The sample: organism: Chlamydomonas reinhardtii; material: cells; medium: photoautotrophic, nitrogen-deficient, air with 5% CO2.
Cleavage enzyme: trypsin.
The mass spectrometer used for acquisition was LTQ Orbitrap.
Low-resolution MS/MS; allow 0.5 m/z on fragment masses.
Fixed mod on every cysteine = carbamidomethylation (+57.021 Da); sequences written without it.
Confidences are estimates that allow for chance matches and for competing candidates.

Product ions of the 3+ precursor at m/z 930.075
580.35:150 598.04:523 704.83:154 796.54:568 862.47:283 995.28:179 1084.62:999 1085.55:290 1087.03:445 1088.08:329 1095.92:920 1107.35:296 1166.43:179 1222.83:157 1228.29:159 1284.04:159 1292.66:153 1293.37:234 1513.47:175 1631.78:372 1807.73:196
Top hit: EQNLIPADDSDDDYIPDPEAAGIEW 0.60; alternatively none of these 0.40
Precursor neutral mass: 2787.203 Da
What each peak is:
| m/z | ion |
|---|---|
| 1084.62 | y10 |
| 796.54 | b14 2+ |
| 598.04 | b5 |
| 1107.35 | b20 2+ |
| 1085.55 | y10 isotope |
| 1228.29 | b23 2+ |
| 1284.04 | b24-H2O 2+ or b24-NH3 2+ |
| 1292.66 | b24 2+ |
| 580.35 | b5-H2O |